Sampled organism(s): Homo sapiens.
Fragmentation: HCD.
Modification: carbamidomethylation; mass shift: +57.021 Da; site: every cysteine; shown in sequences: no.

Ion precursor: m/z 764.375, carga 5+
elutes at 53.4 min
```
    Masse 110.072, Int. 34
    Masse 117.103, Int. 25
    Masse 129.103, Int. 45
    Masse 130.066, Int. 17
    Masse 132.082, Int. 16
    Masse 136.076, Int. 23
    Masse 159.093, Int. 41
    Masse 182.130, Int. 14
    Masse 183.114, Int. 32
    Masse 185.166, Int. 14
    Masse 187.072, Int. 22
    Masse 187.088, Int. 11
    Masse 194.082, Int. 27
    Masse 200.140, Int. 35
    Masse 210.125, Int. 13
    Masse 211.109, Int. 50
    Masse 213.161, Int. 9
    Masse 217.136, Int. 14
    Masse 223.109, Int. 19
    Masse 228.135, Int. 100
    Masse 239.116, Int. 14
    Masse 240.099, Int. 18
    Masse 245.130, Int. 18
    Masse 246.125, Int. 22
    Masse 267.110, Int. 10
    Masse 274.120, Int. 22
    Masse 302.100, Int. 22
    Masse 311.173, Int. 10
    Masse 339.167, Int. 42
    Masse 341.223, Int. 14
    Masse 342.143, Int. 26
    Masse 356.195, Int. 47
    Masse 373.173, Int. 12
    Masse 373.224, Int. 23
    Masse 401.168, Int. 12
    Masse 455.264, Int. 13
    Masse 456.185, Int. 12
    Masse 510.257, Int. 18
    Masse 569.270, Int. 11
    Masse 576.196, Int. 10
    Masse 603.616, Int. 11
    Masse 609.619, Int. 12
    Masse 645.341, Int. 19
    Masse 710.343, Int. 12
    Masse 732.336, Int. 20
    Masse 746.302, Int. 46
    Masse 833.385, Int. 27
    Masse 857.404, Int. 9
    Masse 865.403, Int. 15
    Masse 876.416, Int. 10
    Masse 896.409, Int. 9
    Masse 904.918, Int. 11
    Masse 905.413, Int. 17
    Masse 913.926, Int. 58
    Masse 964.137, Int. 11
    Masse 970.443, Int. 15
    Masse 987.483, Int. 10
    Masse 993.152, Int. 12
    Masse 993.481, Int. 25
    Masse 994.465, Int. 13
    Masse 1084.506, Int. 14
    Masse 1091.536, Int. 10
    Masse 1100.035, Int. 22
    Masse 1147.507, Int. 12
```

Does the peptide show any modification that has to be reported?
No.

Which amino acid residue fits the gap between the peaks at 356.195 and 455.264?
Gap 99.069: valine (V), residue mass 99.068.

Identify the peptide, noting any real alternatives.
VQQVLSWSYGEDVKPFKPPLSDAEFHTYLNHEG, 90%

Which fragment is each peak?
342.14,y(3)
456.19,y(4)
569.27,y(5)
732.34,y(6)
833.39,y(7)
970.44,y(8)
373.17,y(9)^3
865.40,y(15)^2
913.93,y(16)^2
609.62,y(16)^3
1100.04,y(19)^2
964.14,y(25)^3
993.15,y(26)^3
228.14,b(2)
356.20,b(3)
455.26,b(4)
187.07,y(2)-H2O
904.92,y(16)-H2O^2
905.41,y(16)-NH3^2
210.13,b(2)-H2O
211.11,b(2)-NH3
339.17,b(3)-NH3
200.14,a(2)
185.17,int. VL-CO
213.16,int. VL
217.14,int. PF-CO
239.12,int. HT
245.13,int. PF
246.13,int. SW-CO
267.11,int. HE
274.12,int. SW
302.10,int. GED
341.22,int. QVL
373.22,int. KPF
401.17,int. GEDV
510.26,int. PPLSD
110.07,H immonium
136.08,Y immonium
159.09,W immonium
993.48,y(26)^3 iso1

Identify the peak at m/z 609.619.
The identity of the m/z 609.619 peak is y(16)^3: the last 16 residues (PPLSDAEFHTYLNHEG), charge 3+.

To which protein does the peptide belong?
TBC1 domain family member 25 (TBC1D25, Q3MII6), residues 180 to 212.